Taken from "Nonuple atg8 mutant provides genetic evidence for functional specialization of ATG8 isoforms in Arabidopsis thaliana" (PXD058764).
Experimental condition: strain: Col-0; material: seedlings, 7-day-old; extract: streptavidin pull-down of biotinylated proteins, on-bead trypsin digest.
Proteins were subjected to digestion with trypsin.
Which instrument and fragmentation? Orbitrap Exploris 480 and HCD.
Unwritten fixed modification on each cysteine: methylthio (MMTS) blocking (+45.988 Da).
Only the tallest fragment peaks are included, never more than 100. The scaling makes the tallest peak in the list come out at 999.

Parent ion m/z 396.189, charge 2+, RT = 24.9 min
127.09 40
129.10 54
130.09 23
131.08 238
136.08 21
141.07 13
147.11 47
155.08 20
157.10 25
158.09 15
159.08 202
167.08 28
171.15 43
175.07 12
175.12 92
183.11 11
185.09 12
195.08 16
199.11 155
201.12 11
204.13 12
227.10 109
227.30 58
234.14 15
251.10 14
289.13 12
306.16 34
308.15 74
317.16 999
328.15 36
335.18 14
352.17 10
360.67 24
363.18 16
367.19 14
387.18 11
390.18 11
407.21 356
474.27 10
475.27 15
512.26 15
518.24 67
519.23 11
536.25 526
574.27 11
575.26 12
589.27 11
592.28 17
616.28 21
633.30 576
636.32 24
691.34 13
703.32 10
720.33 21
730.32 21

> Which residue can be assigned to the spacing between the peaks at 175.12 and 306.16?
Delta = 131.04; match: methionine (M) (residue mass 131.04).

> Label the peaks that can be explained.
131.08 [a2] | 141.07 [b2-H2O] | 157.10 [internal-SP-CO] | 158.09 [y1-NH3] | 159.08 [b2] | 167.08 [internal-SP-H2O] | 175.12 [y1] | 185.09 [internal-SP] | 199.11 [internal-PE-CO] | 227.10 [internal-PE] | 289.13 [y2-NH3] | 306.16 [y2] | 308.15 [y5-H2O++] | 317.16 [y5++] | 328.15 [internal-PET] | 360.67 [y6++] | 387.18 [precursor-H2O++] | 390.18 [y3-NH3] | 407.21 [y3] | 518.24 [y4-H2O] | 536.25 [y4] | 616.28 [y5-NH3] | 633.30 [y5] | 720.33 [y6]

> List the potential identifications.
1) ASPETMR (high)

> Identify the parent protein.
Catalase-3 (CAT3, Q42547), residues 111 to 117 (other genes whose proteins hold it: 8).

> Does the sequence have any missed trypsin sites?
None were missed.

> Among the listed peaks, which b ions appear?
b2.

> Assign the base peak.
That peak, m/z 317.16, is y5++: the last 5 residues (PETMR), charge 2+.